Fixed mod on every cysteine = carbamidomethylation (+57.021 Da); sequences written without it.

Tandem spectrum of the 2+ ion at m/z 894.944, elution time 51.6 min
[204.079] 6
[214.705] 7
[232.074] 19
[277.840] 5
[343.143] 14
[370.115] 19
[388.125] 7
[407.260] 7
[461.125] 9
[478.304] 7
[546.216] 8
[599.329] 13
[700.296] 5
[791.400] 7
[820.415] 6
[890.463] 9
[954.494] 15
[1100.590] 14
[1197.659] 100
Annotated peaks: 204.079 a2 | 232.074 b2 | 407.260 internal PPIV | 461.125 b4-H2O | 599.329 y11++ | 791.400 y7 | 890.463 y8 | 1100.590 y10 | 1197.659 y11
Potential peptides:
1. ACCSIPPIVAQGYQPK (90%)
Chemical formula: C78H125N21O23S2 | Calculated monoisotopic mass: 1787.8699 Da | Matched intensity: 66% | Cleavages seen: 5 of 15 | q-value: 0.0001 | From protein: Dienelactone hydrolase domain-containing protein (ASPBRDRAFT_45203, A0A1L9UE08) | Protein's organism: Aspergillus brasiliensis

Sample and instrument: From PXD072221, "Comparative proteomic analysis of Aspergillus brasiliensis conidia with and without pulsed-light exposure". The sample analysed here came from Aspergillus brasiliensis CBS 101740. The sample: strain: CBS 101740; material: conidia; treatment: pulsed light; dose: 1.24 J/cm2. Cleavage enzyme: trypsin. Source instrument: Q Exactive HF.